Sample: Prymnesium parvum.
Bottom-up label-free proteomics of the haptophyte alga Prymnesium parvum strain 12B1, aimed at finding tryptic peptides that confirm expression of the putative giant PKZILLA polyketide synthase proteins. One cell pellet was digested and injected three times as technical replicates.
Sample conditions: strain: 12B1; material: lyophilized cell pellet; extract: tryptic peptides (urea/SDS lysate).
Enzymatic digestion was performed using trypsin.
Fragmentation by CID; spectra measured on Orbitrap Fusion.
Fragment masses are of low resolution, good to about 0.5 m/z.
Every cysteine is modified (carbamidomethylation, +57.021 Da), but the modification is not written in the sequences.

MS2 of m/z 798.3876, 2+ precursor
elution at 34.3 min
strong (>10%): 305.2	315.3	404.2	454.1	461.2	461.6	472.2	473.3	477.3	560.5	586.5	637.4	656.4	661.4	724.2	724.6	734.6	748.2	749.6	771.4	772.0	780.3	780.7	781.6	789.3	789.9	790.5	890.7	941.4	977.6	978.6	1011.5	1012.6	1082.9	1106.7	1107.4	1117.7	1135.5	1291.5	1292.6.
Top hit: STATEESTGATVGVASK
Conf.: 0.99
PTMs: none
Formula: C64H110N18O29
Calculated monoisotopic mass: 1594.7686 Da
Intensity explained: 31%
Bond coverage: 8 of 16
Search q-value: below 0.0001
Protein: Ribosomal RNA-processing protein 7 C-terminal domain-containing protein (AB1Y20_021993, A0AB34JGK2)
Measured neutral mass: 1594.761 Da
Residues whose order the peaks leave open: S1-E5, T8-A10, A15-K17
Ion assignments:
- y3, 305.2
- y6, 560.5
- y5, 461.2
- y7, 661.4
- y12, 1106.7
- b12-18, 1117.7
- y11, 977.6
- y10, 890.7
- b14, 1291.5
- y4, 404.2
- b5-18, 472.2
- b12, 1135.5